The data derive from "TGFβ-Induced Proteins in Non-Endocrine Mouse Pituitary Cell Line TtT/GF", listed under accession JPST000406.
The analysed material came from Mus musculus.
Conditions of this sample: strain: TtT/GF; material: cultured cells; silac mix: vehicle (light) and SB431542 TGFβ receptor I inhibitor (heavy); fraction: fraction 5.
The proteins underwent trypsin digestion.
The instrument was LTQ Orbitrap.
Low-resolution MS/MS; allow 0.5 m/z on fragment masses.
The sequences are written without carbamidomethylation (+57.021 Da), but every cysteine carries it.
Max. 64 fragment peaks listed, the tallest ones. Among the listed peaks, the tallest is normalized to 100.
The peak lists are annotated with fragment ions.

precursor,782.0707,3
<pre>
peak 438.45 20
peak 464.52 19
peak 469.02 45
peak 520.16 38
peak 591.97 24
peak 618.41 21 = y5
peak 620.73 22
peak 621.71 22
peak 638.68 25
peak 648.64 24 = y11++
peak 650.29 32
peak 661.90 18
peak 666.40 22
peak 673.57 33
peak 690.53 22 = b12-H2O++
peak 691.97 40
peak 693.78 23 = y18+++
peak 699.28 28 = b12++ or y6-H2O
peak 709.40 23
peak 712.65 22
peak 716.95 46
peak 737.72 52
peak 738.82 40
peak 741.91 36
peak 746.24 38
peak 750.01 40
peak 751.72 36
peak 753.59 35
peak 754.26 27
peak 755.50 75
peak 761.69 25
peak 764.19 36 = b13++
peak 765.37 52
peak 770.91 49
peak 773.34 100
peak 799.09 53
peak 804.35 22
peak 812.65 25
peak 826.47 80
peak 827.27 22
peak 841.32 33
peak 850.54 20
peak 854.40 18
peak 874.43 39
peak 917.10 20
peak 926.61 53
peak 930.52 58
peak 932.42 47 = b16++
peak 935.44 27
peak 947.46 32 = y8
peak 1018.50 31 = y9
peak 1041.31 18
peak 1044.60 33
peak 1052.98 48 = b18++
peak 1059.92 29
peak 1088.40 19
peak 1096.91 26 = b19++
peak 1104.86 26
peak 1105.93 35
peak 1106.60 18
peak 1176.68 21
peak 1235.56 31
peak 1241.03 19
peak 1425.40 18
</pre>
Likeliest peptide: HQILEQAVEDYAETVHQLSK[+6.0201] (high)
Modifications: a heavy SILAC label on K20
Monoisotopic mass: 2343.1802 Da
Mass error: +4.3 ppm
Bond coverage: 9 of 19
Protein's organism: Mus musculus